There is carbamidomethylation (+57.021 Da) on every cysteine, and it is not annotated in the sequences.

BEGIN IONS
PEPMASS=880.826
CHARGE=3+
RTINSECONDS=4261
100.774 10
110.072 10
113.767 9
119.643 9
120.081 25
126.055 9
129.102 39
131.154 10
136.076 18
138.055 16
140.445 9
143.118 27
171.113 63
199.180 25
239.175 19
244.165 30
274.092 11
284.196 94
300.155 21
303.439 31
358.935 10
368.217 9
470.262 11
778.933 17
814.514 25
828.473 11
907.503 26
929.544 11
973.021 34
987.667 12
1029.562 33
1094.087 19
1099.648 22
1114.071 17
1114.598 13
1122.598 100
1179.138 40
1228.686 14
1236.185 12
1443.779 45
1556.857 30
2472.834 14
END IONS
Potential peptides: {"GLLIGEIMSAVLSQEGIDSLTRLPK": 0.99}
Chemical formula: C116H202N30O37S; Monoisotopic mass: 2639.4568 Da; Share of listed intensity explained: 70%; Backbone bonds with an ion: 15 of 24; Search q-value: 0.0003; Neutral mass: 2639.456 Da; Order taken from the database: G1-L2, S9-A10, S13-Q14, G16-I17, S19-L23, P24-K25
Ion assignments: 129.102 = y1-H2O | 143.118 = a2 | 171.113 = b2 | 244.165 = y2 | 284.196 = b3 | 300.155 = internal IGE | 778.933 = y14(2+) | 814.514 = y7 | 828.473 = y15(2+) | 907.503 = y17(2+) | 929.544 = y8 | 973.021 = y18(2+) | 1029.562 = y19(2+) | 1094.087 = y20(2+) | 1099.648 = y10 | 1122.598 = y21(2+) | 1179.138 = y22(2+) | 1228.686 = y11 | 1443.779 = y13 | 1556.857 = y14

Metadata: The peptides result from digestion with trypsin. Note that the instrument was Q Exactive HF-X.